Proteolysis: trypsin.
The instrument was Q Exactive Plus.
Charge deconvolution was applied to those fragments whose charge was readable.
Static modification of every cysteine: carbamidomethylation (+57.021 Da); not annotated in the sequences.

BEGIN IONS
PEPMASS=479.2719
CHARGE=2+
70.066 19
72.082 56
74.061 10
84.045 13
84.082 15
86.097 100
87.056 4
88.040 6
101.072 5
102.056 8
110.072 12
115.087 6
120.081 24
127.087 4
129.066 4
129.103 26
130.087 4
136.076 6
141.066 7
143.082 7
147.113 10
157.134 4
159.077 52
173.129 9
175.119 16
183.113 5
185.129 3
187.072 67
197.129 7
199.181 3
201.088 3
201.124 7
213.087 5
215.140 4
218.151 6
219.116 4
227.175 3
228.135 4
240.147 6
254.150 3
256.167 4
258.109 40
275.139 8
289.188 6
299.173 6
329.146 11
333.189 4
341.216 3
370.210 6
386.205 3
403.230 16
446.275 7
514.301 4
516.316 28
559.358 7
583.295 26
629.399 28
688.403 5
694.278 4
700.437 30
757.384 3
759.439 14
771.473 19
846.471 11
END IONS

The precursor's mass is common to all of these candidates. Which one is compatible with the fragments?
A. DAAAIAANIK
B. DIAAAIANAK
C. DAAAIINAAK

Selected: C, DAAAIINAAK. The counts of b and y ions that match are 8 for A, 4 for B and 11 for C.

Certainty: very strong, 99%
Ion assignments:
* 84.08 = K-NH3 immonium
* 86.10 = L/I immonium
* 87.06 = N immonium
* 88.04 = a(1)
* 115.09 = internal AA-CO
* 129.10 = y(1)-H2O
* 130.09 = y(1)-NH3
* 143.08 = internal AA
* 147.11 = y(1)
* 157.13 = internal AI-CO
* 159.08 = a(2)
* 185.13 = internal AI
* 187.07 = b(2)
* 199.18 = internal II-CO
* 201.12 = y(2)-NH3
* 218.15 = y(2)
* 227.18 = internal II
* 228.14 = internal IN
* 256.17 = internal AAI
* 258.11 = b(3)
* 289.19 = y(3)
* 299.17 = internal INA
* 329.15 = b(4)
* 341.22 = internal IIN
* 370.21 = internal INAA
* 386.21 = y(4)-NH3
* 403.23 = y(4)
* 516.32 = y(5)
* 629.40 = y(6)
* 700.44 = y(7)
* 771.47 = y(8)